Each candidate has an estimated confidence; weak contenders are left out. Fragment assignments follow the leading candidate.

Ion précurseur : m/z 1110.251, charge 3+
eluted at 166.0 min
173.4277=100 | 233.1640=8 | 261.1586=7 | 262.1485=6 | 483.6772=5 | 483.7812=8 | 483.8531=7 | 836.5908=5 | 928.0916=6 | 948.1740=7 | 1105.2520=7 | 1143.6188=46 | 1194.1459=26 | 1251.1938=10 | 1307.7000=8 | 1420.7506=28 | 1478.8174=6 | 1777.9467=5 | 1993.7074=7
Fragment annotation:
| m/z | ion |
|---|---|
| 262.15 | y2 +SR |
| 1143.62 | y21 2+ |
| 1194.15 | y22 2+ +T |
| 1307.70 | y24 2+ +NL |
| 1420.75 | y26 2+ +PE |
| 261.16 | b2 +FI |
| 233.16 | a2 |
Proposed sequence: FINNPENLTPELLEGFVLANKDLVSLGESR 60%
Measured neutral mass: 3327.731 Da

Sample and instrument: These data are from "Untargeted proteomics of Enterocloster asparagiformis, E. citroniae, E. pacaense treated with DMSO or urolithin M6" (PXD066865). The sample: material: cell lysate; treatment: vehicle (DMSO); time: 4 h. Digestion protease: trypsin. Spectrometer: Orbitrap Fusion.